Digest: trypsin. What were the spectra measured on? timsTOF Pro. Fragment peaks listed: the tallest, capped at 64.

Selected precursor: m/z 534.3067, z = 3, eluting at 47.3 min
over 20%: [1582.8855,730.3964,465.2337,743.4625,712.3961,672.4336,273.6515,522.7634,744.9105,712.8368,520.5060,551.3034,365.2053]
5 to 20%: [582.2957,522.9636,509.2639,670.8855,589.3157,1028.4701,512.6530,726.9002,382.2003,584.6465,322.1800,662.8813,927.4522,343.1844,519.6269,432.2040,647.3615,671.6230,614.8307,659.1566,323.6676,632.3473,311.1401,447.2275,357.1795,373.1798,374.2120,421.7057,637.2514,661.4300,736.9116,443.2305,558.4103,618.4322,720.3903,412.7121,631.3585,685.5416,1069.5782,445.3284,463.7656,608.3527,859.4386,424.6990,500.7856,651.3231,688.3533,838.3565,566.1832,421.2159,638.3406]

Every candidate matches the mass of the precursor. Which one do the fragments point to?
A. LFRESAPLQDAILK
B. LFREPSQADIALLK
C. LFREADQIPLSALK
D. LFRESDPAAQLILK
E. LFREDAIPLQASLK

Option: B; peptide: LFREPSQADIALLK. Count of matched b and y ions: 3 for A, 8 for B, 2 for C, 3 for D and 2 for E.

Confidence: 0.99
Assignments:
672.4336  y6
743.4625  y7
670.8855  y12^2
273.6515  b4^2
322.1800  b5^2
730.3964  b6
522.7634  b9^2
614.8307  b11^2
712.3961  b6-H2O
357.1795  b6-NH3^2
421.2159  b7-NH3^2